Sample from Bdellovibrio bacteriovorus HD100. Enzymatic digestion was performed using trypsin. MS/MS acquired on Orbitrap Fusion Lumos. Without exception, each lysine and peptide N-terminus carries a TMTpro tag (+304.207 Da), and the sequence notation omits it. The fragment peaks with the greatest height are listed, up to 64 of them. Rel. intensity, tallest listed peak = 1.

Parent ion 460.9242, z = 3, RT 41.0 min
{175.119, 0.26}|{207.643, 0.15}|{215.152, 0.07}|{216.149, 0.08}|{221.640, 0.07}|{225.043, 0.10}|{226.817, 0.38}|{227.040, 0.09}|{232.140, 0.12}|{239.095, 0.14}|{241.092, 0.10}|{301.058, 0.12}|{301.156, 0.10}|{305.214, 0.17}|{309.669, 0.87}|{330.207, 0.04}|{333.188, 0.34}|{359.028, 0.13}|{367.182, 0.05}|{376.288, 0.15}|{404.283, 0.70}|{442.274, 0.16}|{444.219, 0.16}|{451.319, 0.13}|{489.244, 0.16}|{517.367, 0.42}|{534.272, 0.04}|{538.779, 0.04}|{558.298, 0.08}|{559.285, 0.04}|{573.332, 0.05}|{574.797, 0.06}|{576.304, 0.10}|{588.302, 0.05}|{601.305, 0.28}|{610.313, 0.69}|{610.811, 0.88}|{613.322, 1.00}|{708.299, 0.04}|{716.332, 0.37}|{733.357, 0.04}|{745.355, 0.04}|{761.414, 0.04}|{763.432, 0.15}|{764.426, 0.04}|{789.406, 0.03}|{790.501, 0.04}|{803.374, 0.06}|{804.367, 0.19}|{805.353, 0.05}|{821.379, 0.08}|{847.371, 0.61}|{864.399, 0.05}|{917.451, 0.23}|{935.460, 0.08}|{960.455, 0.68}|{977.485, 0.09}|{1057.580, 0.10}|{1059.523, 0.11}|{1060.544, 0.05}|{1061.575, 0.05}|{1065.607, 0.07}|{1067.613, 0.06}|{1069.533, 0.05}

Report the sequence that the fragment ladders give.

Charge 3+ and m/z 460.9242 put the neutral mass of the precursor at 1379.751 Da.

Here is the y series, read from the C-terminus and starting from water plus a proton (19.018):
y1 175.119: +156.101 = R
y2 232.140: +57.021 = G
y3 333.188: +101.048 = T
y 733.357: +400.169 = a gap that this step does not resolve
y 864.399: +131.042 = M
y 977.485: +113.086 = L/I
Intact peptide (MH+) less the final y ion: 403.27 = V with the terminal +304.21

With a proton (1.007) as the starting point, the b ladder from the N-terminus reads:
b1 404.283: +403.276 = V with the terminal +304.21
b2 517.367: +113.084 = L/I
b4 763.432: +246.065 = a gap that may be D + M (this step gives no order)

The complement of y 733.357 lies 115.02 from b 763.432: D
The complement of y 333.188 lies 285.15 from b 763.432: a gap that may be E + R, or V + W (this step gives no order)

Together the steps give VLMD[gap 285.15]TGR, with each open stretch written as its mass. Any L could be I.

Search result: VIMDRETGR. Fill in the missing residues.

Gap 285.15 -> RE (285.144)
The whole peptide comes to 1379.752 Da, against 1379.751 measured.

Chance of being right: 0.99
Explained peaks:
175.119	y(1)
232.140	y(2)
301.156	y(5)-NH3 2+
305.214	tag ion
309.669	y(5) 2+
333.188	y(3)
367.182	y(6) 2+
376.288	a(1)
404.283	b(1)
444.219	y(4)-H2O
489.244	y(8) 2+
517.367	b(2)
601.305	y(5)-NH3
716.332	y(6)-NH3
733.357	y(6)
763.432	b(4)
847.371	y(7)-NH3
864.399	y(7)
960.455	y(8)-NH3
977.485	y(8)